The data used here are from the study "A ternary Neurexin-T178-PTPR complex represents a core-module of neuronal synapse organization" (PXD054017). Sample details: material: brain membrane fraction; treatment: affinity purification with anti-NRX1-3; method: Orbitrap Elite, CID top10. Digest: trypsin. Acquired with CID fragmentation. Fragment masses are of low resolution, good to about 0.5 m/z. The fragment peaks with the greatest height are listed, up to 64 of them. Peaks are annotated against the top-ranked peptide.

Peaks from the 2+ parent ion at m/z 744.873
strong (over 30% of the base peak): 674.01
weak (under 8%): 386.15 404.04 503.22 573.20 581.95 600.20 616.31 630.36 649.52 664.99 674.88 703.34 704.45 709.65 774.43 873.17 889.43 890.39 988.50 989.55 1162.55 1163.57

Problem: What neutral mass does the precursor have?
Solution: With 1.00728 as the proton mass, (m/z − 1.00728) × 2 = 1487.731 Da.

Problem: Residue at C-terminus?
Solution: The residue is lysine (K).

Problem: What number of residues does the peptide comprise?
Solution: The peptide has 14 residues.

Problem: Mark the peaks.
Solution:
503.22 → y4
616.31 → y5 +I
703.34 → y6 +S
774.43 → y7 +A
889.43 → y8 +D
988.50 → y9 +V
674.01 → y12++ +PSC(pam)
709.65 → y13++ +A
600.20 → b6
664.99 → y12-H2O++
704.45 → y6 iso1
890.39 → y8 iso1
989.55 → y9 iso1

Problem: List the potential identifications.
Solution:
1. AAPSC(pam)VDASIVEQK | 90%

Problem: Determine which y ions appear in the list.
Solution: y4, y5, y6, y7, y8, y9, y12 and y13.

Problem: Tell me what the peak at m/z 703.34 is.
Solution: m/z 703.34 corresponds to y6, i.e. the last 6 residues (SIVEQK), charge 1+.

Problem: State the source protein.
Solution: Chemokine-like protein TAFA-2 (Tafa2, Q7TPG7, Mus musculus), residues 80 to 93; the same sequence is also encoded elsewhere (other genes: 1).